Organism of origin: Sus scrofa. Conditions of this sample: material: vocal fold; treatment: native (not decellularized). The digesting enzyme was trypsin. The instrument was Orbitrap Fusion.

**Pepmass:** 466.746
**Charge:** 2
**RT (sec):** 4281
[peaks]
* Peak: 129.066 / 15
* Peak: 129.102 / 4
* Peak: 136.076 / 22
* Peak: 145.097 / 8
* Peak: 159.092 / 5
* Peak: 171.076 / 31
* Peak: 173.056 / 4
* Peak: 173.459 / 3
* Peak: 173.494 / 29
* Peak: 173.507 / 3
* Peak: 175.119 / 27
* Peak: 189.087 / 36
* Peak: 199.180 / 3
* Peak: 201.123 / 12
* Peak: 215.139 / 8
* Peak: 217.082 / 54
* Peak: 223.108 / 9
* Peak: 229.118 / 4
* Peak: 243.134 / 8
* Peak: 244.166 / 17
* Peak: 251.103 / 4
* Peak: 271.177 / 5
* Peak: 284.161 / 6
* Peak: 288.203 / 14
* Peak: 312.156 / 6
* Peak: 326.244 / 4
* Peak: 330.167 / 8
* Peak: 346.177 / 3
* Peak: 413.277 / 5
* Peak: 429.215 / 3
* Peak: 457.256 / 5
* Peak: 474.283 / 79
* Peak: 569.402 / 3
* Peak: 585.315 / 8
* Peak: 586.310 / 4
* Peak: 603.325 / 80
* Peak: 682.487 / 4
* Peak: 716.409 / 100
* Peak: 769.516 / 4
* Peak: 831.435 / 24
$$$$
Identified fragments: y1+ at 175.119, y2+ at 288.203, y3+ at 474.283, y4+ at 603.325, y5+ at 716.409, y6+ at 831.435, b2+ at 217.082, b3+ at 330.167, y2-NH3+ at 271.177, y3-NH3+ at 457.256, y4-H2O+ at 585.315, b3-H2O+ at 312.156, a2+ at 189.087, int DL-CO at 201.123, int LE-CO at 215.139, int DL at 229.118, int LE at 243.134, int LEW at 429.215, immonium W at 159.092
Candidate peptides:
#1 TDLEWLR: 0.99
Molecular formula: C42H65N11O13
Share of listed intensity explained: 72%
Cleavages seen: 6 of 6
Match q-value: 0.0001
Measured neutral mass: 931.477 Da
Order taken from the database: none